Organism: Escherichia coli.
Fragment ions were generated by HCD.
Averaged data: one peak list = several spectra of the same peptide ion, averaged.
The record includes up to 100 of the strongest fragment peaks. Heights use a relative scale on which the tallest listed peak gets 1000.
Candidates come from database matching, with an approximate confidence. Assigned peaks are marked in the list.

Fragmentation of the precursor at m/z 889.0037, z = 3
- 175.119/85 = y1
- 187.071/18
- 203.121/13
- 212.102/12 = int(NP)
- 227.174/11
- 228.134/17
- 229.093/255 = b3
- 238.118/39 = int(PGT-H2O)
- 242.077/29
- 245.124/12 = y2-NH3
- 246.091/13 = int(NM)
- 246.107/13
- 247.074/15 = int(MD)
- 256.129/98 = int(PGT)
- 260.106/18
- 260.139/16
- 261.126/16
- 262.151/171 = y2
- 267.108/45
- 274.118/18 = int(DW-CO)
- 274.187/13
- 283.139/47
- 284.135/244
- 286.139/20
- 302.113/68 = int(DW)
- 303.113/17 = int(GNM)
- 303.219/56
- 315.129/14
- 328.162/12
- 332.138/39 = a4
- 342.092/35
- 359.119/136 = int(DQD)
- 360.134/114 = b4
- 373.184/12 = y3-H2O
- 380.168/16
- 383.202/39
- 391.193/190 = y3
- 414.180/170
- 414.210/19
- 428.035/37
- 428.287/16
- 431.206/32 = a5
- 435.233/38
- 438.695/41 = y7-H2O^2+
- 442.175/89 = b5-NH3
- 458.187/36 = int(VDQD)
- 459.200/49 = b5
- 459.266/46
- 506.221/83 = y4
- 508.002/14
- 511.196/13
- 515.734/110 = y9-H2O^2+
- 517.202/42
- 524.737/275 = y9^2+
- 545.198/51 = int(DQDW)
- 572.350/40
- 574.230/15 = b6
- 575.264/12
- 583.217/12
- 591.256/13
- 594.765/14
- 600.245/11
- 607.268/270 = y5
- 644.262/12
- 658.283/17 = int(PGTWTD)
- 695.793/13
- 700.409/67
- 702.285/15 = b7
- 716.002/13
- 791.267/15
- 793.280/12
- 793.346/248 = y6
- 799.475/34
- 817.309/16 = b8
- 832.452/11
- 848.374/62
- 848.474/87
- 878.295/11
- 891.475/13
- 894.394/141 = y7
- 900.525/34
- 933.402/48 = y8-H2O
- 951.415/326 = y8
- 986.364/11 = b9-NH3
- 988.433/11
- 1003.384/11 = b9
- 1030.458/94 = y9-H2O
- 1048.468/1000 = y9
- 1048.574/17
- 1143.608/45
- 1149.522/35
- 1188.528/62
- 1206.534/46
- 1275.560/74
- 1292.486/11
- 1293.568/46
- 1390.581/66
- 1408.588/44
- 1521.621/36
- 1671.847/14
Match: GGNMVDQDWMDS[Phospho]SNPGTWTDESR 70% or GGNMVDQDWMDSS[Phospho]NPGTWTDESR 25%
The site of the modification is ambiguous.
Organism: Escherichia coli